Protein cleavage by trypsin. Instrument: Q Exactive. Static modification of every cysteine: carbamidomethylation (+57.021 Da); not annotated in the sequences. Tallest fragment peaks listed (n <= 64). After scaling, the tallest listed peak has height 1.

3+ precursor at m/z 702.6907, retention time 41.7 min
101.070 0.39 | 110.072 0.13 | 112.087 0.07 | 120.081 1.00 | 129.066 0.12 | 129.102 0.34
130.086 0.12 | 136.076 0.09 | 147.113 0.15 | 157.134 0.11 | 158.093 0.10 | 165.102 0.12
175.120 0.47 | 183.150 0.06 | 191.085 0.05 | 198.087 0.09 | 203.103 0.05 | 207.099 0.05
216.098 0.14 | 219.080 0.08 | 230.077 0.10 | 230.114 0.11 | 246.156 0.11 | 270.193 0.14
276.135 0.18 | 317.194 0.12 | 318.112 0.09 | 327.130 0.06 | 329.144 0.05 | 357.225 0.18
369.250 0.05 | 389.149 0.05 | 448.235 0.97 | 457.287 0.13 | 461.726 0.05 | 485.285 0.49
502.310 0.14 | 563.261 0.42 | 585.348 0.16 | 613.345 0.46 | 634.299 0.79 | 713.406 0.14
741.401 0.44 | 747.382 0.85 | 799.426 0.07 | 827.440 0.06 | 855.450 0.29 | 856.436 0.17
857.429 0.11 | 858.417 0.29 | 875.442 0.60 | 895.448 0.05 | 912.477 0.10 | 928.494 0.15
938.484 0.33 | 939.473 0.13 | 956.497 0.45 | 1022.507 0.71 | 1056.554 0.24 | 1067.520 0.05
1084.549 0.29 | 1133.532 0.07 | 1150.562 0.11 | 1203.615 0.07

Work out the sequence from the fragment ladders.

The precursor is at m/z 702.6907, its charge is 3+, and its neutral mass is 2105.050 Da.

y series, read from the C-terminus, beginning at water plus a proton (19.018):
y1 175.120: +156.102 = R
y2 246.156: +71.036 = A
y3 317.194: +71.038 = A
y4 448.235: +131.041 = M
y5 563.261: +115.026 = D
y6 634.299: +71.038 = A
y7 747.382: +113.083 = L/I
y8 875.442: +128.060 = Q
y9 1022.507: +147.065 = F
y10 1150.562: +128.055 = Q
Delta mass, final y ion to intact peptide (MH+): 955.50 = an unassigned stretch

Start at 1.007 (a proton) and follow the b series from the N-terminus:
b2 270.193: +269.186 = a gap that may be L/I + R (this step gives no order)
b3 357.225: +87.032 = S
b4 485.285: +128.060 = Q
b5 613.345: +128.060 = Q
b6 741.401: +128.056 = Q
b7 855.450: +114.049 = N
b8 956.497: +101.047 = T
b9 1084.549: +128.052 = Q

The steps fix {269.186}SQQQNTQFQLADMAAR, where a mass stands for residues that they leave open. I and L are not distinguished.

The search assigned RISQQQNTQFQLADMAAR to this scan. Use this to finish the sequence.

The gap of 269.186 is RI, calculated 269.185.
Its calculated mass is 2105.044 Da, and the precursor gives 2105.050.

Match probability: 0.99
Marked peaks: imm(Q) (101.070); imm(R-NH3) (112.087); imm(F) (120.081); y1-NH3 (158.093); y1 (175.120); int SQ-H2O (198.087); int SQ (216.098); int TQ (230.114); y2 (246.156); b2 (270.193); int QF (276.135); y3 (317.194); int ADM (318.112); b3 (357.225); int ADMA (389.149); y4 (448.235); a4 (457.287); b4 (485.285); y5 (563.261); a5 (585.348); b5 (613.345); y6 (634.299); a6 (713.406); b6 (741.401); y7 (747.382); b7 (855.450); y8-H2O (857.429); y8-NH3 (858.417); y8 (875.442); b15^2 (895.448); a8 (928.494); b8-H2O (938.484); b8-NH3 (939.473); b8 (956.497); y9 (1022.507); a9 (1056.554); b9-NH3 (1067.520); b9 (1084.549); y10-NH3 (1133.532); y10 (1150.562)